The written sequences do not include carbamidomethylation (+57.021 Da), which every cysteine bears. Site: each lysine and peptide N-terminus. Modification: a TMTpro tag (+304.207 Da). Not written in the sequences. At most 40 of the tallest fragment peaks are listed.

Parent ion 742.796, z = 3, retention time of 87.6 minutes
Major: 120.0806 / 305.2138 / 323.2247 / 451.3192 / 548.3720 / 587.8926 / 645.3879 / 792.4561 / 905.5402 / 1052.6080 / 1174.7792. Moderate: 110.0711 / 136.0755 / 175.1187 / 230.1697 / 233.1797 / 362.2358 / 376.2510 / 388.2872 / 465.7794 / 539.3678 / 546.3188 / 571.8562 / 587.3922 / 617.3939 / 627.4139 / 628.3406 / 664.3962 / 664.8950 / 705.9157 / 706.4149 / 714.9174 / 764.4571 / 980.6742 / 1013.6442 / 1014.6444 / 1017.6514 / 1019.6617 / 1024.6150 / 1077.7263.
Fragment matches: 451.3192 y1 +K | 548.3720 y2 +P | 980.6742 y3 +K | 1077.7263 y4 +P | 539.3678 y4++ | 1174.7792 y5 +P | 587.8926 y5++ | 362.2358 b1 +G | 546.3188 b3 +PS | 645.3879 b4 +V | 792.4561 b5 +F | 905.5402 b6 +L | 1052.6080 b7 +F | 617.3939 a4 | 764.4571 a5 | 1024.6150 a7 | 627.4139 internal PPK | 120.0806 imm F | 305.2138 cleaved tag
Rank 1: GPSVFLFPPKPK
How sure: 70%
Close rivals: GPSVFIFPPKPK - 30%
The sequence fits with Ile and with Leu.
Neutral mass: 2225.366 Da

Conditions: Origin (species): Homo sapiens. Digestion enzyme: trypsin. Recorded with HCD fragmentation (instrument: Orbitrap Exploris 480).